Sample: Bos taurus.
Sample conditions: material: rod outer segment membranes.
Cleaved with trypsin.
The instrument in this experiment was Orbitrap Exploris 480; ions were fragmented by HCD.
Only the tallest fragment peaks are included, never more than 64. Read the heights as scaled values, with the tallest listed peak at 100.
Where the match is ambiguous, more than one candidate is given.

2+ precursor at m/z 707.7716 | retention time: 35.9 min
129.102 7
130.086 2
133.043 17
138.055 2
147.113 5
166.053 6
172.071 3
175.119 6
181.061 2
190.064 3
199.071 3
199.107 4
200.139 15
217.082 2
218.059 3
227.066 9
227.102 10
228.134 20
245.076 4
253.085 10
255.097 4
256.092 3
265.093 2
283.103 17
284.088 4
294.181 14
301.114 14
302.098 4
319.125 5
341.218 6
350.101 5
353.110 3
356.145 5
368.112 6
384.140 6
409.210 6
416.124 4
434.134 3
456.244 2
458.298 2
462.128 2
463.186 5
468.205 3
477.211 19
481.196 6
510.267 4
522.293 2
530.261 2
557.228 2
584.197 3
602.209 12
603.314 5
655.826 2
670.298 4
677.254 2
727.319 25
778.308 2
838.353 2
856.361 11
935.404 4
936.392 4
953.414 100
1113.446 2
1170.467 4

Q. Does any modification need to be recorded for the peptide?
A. Yes, it is modified: carbamidomethylation on C4 and carbamidomethylation on C8.

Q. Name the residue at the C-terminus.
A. That is arginine (R).

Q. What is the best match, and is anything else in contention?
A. EDGC(cam)PEGC(cam)TSFR
Estimated confidence: very high

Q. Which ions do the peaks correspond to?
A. 133.043 = immonium C(cam), 175.119 = y1, 190.064 = internal GC(cam)-28, 199.107 = internal PE-28, 217.082 = a2, 218.059 = internal GC(cam), 227.066 = b2-18, 227.102 = internal PE, 245.076 = b2, 284.088 = b3-18, 302.098 = b3, 434.134 = a4, 462.128 = b4, 468.205 = y8-18^2, 477.211 = y8^2, 510.267 = y4, 557.228 = y9^2, 670.298 = y5, 727.319 = y6, 838.353 = y7-18, 856.361 = y7, 935.404 = y8-18, 936.392 = y8-17, 953.414 = y8, 1113.446 = y9, 1170.467 = y10